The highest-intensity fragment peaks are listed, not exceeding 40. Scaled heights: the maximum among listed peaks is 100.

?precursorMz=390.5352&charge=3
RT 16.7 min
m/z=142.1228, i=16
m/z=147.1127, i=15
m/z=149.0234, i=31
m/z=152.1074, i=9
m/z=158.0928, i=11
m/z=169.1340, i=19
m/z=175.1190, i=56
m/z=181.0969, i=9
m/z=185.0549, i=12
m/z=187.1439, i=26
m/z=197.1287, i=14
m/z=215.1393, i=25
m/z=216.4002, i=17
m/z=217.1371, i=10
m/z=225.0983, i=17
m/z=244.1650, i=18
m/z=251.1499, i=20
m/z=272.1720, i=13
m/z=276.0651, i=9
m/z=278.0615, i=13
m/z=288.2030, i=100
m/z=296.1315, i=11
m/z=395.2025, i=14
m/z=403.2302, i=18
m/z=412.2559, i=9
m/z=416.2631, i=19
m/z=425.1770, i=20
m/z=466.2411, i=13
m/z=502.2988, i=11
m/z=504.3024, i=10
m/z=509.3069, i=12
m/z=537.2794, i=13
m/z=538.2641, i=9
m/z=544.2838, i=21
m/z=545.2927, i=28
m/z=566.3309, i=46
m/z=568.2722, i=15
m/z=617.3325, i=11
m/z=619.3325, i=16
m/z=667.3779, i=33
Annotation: {"175.12": "y(1) +R", "288.20": "y(2) +I", "416.26": "y(3) +Q", "225.10": "b(2) +SH", "296.13": "b(3) +A", "425.18": "b(4) +E", "538.26": "b(5) +L", "158.09": "y(1)-NH3"}
Likeliest peptide: SHAELSEQIR (confidence 99%)
PTMs: none; Elemental formula: C48H80N16O18; Intensity explained: 31%; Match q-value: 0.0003; Organism: Bos taurus; Precursor neutral mass: 1168.584 Da
Further peaks fit a co-eluting peptide: LTGPPAPK (2+, m/z 390.73): y(1) 147.11, b(2) 215.14, y(2) 244.17, y(4) 412.26, y(5) 509.31, y(6) 566.33, y(7) 667.38

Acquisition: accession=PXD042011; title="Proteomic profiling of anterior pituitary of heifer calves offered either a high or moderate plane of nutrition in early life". organism=Bos taurus. Sample conditions: material: anterior pituitary; time: 21 weeks of age. Protease: trypsin. The peptide ions were fragmented by HCD; the mass spectrometer was Q Exactive HF.